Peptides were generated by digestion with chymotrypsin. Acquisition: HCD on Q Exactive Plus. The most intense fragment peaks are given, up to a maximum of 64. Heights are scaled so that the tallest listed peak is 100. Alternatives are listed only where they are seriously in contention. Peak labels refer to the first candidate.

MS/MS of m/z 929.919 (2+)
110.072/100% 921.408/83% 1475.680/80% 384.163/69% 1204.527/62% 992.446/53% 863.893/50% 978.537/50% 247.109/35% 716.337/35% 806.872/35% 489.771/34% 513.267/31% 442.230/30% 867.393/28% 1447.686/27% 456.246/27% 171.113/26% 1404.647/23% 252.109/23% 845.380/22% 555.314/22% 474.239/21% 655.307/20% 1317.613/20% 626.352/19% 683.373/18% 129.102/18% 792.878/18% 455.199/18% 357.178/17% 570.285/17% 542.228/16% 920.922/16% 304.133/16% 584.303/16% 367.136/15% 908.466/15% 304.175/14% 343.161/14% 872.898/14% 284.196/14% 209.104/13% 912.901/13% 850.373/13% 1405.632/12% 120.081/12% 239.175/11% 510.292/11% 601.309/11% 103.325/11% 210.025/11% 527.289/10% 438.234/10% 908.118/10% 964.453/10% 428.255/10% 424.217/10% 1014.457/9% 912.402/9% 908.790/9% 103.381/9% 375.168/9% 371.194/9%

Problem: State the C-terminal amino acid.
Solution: Asparagine, i.e. N.

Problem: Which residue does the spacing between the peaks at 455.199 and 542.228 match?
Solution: Delta = 87.029; match: serine (S) (residue mass 87.032).

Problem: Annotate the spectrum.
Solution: 110.072 = imm(H), 921.408 = precursor-NH3++, 1475.680 = b13, 384.163 = y3, 1204.527 = b10, 992.446 = b8, 863.893 = b15++, 716.337 = b6, 806.872 = b14++, 867.393 = y8, 1447.686 = a13, 1404.647 = b12, 252.109 = int(HN), 845.380 = b7, 655.307 = y6, 1317.613 = b11, 455.199 = y4, 542.228 = y5, 920.922 = precursor-H2O++, 367.136 = y3-NH3, 304.175 = b2, 209.104 = int(AH), 850.373 = y8-NH3, 120.081 = imm(F), 601.309 = b5, 964.453 = a8, 1014.457 = y9

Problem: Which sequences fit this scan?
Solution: RFPAEDEFPDLSAHNN (almost certain, 99%)

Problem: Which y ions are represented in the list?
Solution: y3, y4, y5, y6, y8 and y9.

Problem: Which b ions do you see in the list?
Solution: b2, b5, b6, b7, b8, b10, b11, b12, b13, b14 and b15.

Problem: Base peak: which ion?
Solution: m/z 110.072 is labelled imm(H), which refers to the immonium ion of histidine.